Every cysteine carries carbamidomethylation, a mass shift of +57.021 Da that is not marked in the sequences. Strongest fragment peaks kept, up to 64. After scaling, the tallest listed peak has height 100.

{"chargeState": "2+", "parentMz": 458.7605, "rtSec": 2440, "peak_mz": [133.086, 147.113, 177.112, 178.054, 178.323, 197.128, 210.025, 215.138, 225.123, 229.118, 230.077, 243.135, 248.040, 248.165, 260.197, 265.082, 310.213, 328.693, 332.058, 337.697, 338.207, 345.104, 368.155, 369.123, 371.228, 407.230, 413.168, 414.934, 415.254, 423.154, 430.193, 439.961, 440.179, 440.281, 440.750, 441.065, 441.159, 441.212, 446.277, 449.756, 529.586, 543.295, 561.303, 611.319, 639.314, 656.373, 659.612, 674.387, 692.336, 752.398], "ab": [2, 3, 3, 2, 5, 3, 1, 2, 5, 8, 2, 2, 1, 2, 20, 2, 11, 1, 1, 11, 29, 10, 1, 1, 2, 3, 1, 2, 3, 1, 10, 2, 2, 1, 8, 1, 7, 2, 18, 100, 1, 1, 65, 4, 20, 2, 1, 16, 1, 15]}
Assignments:
147.113	y1
215.138	a2
225.123	b2-18
229.118	ID internal
243.135	b2
260.197	y2
328.693	y5-18^2
337.697	y5^2
338.207	b3-18
446.277	y3
449.756	parent-18^2
543.295	y4-18
561.303	y4
639.314	b5-18
656.373	y5-18
674.387	y5
752.398	b6-18
Sequence: ELIDWLK
Chance of being right: 0.95
Other candidates: n/a
PTMs: none; Elemental formula: C44H69N9O12; Calculated monoisotopic mass: 915.5066 Da; Matched intensity: 76%; Backbone bonds with an ion: 5 of 6; Precursor neutral mass: 915.506 Da

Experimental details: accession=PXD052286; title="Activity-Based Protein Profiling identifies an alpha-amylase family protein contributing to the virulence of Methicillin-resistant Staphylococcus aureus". The sample under study is from Staphylococcus aureus. Sample conditions: strain: USA300 JE2; material: cells; medium: tryptic soy agar with 100 mM MgCl2; time: 24 h growth; extract: streptavidin enrichment of probe-labelled proteins. The peptides result from digestion with trypsin. MS/MS on LTQ Orbitrap, fragmentation by CID.